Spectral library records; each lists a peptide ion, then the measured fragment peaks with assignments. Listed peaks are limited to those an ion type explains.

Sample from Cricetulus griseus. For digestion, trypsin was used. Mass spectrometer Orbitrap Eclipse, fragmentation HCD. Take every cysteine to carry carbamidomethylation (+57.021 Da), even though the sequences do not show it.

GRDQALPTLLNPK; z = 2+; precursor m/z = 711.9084
129.102	210	y1-H2O
130.086	46	y1-NH3
147.113	178	y1
185.129	34	int(AL)
197.129	56	int(TL-H2O)
212.103	49	int(NP)
215.139	273	int(TL)
226.155	168	y2-H2O
228.135	33	int(LN)
244.093	47	int(DQ)
244.166	965	y2
313.187	92	int(QAL)
329.157	40	b3
341.182	192	y3-NH3
358.209	237	y3
411.219	44	b8-H2O²⁺
420.224	79	b8²⁺
454.266	44	y4-NH3
467.760	119	b9-H2O²⁺
471.294	65	y4
476.765	80	b9²⁺
528.255	36	b5
533.308	57	b10²⁺
539.320	61	y10-NH3²⁺
590.330	32	b11²⁺
613.343	54	a6
641.338	321	b6
703.395	79	parent-NH3²⁺
765.451	38	y7-NH3
782.479	185	y7
821.428	60	b8-H2O
822.413	142	b8-NH3
839.438	129	b8
924.526	92	a9
952.522	271	b9
966.601	33	y9
1037.610	209	a10
1065.607	401	b10
1151.653	141	a11
1179.649	999	b11
Match confidence: very strong, 99%

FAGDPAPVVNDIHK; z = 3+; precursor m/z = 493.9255
129.102	439	y1-H2O
130.086	78	y1-NH3
141.102	113	int(PA-CO)
147.113	174	y1
169.097	197	int(PA)
169.134	268	int(PV-CO)
185.092	48	int(DP-CO)
191.118	499	a2
197.129	195	int(PV)
213.087	86	int(DP)
219.113	278	b2
244.093	72	int(AGD)
251.151	44	int(IH)
266.162	57	y2-H2O
270.109	141	int(GDP)
276.135	43	b3
284.124	44	int(DPA)
284.172	154	y2
341.146	136	int(AGDP)
391.162	229	b4
397.257	99	y3
452.257	59	y8-H2O²⁺
452.753	51	y8-NH3²⁺
461.262	846	y8²⁺
488.215	202	b5
496.780	55	y9²⁺
512.283	52	y4
525.268	73	int(PVVND)
545.309	223	y10²⁺
559.252	391	b6
626.327	223	y5
638.353	58	int(PVVNDI)
707.384	46	y6-H2O
725.395	457	y6
755.374	56	b8
824.463	179	y7
903.503	47	y8-H2O
921.516	999	y8
992.552	82	y9
Match confidence: very strong, 99%

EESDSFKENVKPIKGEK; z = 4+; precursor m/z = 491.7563
241.082	391	b2-H2O
333.178	92	y3
336.208	195	y6²⁺
342.214	747	int(NVK)
400.259	86	y7²⁺
461.273	100	y4
472.946	109	y12³⁺
487.252	148	parent-H2O⁴⁺
487.503	96	parent-NH3⁴⁺
501.956	322	y13³⁺
502.291	355	y13³⁺ 13C
540.300	302	y14³⁺
569.310	999	y15³⁺
571.334	195	y10²⁺
574.358	108	y5
635.380	139	y11²⁺
653.400	125	y6-H2O
671.410	874	y6
752.433	143	y13²⁺
Match confidence: very strong, 99%

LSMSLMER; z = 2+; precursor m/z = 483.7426
102.055	170	imm. E
104.053	503	imm. M
158.093	66	y1-NH3
173.129	561	a2
175.119	434	y1
183.113	101	b2-H2O
201.124	492	b2
304.163	57	y2
314.154	66	b3-H2O
435.203	238	y3
548.287	279	y4
635.319	854	y5
766.359	999	y6
835.383	90	y7-H2O
853.392	865	y7
Match confidence: very strong, 99%

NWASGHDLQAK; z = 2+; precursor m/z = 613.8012
129.102	206	y1-H2O
130.086	82	y1-NH3
147.113	170	y1
159.092	190	imm. W
201.124	36	y2-NH3
218.150	151	y2
273.135	999	a2
283.120	93	b2-H2O
284.104	180	b2-NH3
301.130	605	b2
346.209	68	y3
355.141	44	b3-NH3
372.168	319	b3
428.220	83	y8²⁺
459.293	131	y4
463.739	193	y9²⁺
548.267	80	y10-NH3²⁺
556.779	208	y10²⁺
574.321	124	y5
604.796	60	parent-H2O²⁺
605.289	194	parent-NH3²⁺
711.379	99	y6
768.310	52	b7
768.401	236	y7
837.422	35	y8-H2O
855.433	706	y8
881.394	39	b8
908.458	88	y9-H2O
909.451	60	y9-NH3
926.470	978	y9
1009.449	67	b9
1080.488	55	b10
Match confidence: very strong, 99%